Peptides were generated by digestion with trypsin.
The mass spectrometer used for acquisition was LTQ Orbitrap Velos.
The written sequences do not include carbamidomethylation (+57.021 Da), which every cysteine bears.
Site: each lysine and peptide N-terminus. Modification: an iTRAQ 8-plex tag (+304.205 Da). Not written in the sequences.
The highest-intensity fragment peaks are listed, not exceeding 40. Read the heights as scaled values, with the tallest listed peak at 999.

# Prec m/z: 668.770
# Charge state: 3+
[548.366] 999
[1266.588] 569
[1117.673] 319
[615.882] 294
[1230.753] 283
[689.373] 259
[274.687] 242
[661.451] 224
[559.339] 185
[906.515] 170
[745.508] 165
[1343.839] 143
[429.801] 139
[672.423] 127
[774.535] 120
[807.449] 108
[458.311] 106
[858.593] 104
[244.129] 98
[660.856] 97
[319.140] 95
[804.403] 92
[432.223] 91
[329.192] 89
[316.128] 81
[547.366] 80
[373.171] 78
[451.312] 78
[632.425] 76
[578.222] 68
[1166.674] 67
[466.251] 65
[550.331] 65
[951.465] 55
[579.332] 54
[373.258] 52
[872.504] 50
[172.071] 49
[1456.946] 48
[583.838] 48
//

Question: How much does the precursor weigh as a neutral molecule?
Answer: 2003.288 Da, i.e. (m/z − 1.00728) × 3.

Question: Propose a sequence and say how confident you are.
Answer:
* TIIIIGSDLIIPK - near certain

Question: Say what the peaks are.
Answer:
274.687 y2(2+)
373.171 int IGSD
451.312 y1
548.366 y2
632.425 b3
661.451 y3
745.508 b4
774.535 y4
858.593 b5
1117.673 b8
1230.753 b9
1343.839 b10

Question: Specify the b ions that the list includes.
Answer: b3, b4, b5, b8, b9 and b10.

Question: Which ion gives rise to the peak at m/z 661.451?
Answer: m/z: 661.451 | Ion: y3 | Description: the last 3 residues (IPK), charge 1+